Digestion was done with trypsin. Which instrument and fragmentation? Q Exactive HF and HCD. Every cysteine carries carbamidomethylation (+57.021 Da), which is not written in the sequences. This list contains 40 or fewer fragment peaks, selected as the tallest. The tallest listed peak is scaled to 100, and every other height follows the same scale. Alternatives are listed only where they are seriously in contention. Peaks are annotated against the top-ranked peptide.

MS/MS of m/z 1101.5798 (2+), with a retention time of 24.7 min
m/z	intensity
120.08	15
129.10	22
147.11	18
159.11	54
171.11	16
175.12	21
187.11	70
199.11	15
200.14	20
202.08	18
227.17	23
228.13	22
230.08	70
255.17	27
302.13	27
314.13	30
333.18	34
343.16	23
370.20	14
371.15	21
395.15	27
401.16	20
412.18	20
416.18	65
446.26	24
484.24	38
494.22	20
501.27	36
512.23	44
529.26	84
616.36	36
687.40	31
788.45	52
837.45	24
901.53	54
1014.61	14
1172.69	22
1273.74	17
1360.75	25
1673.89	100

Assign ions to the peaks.
y1-18	129.10
y1	147.11
a2	159.11
internal GL	171.11
b2	187.11
internal PT	199.11
internal NL-28	200.14
internal DN-28	202.08
internal IL	227.17
internal NL	228.13
internal DN	230.08
b3	302.13
internal PTD	314.13
y3	333.18
internal DNL	343.16
internal PTDS	401.16
b4	416.18
y4	446.26
a5	501.27
b5-17	512.23
b5	529.26
y6	616.36
y7	687.40
y8	788.45
y17(2+)	837.45
y9	901.53
y10	1014.61
y12	1172.69
y13	1273.74
y14	1360.75
y17	1673.89

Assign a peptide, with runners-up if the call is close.
SVDNLPTDSTASILTAGLLGEK
P(correct): 0.99

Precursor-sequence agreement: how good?
The m/z calculates to 1101.5786, so the error is +1.1 ppm.

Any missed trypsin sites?
It has none.

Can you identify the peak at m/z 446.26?
It is y4 at m/z 446.26: the last 4 residues (LGEK), charge 1+.

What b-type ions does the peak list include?
b2, b3, b4 and b5.